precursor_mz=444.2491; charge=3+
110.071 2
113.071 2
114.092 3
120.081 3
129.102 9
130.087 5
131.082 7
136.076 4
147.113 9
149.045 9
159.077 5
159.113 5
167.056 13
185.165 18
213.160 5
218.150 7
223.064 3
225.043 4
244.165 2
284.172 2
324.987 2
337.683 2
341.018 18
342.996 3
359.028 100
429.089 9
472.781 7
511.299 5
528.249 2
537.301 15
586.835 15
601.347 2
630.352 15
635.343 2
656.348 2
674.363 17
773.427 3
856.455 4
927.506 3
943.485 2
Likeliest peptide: ASVEERITQVAK
Estimated confidence: 0.99
Modified residues: none | Formula: C56H99N17O20 | Monoisotopic mass: 1329.7252 Da | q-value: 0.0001 | Observed mass: 1329.725 Da
Peak assignments: 129.10 is y1-H2O+ | 130.09 is y1-NH3+ | 131.08 is a2+ | 147.11 is y1+ | 159.08 is b2+ | 159.11 is y3++ | 218.15 is y2+ | 472.78 is y8++ | 537.30 is y9++ | 586.84 is y10++ | 630.35 is y11++

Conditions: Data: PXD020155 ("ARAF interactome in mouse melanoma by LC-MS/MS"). The biological material was derived from Mus musculus. The peptides come from proteins digested with trypsin. These are HCD spectra acquired on Q Exactive HF-X.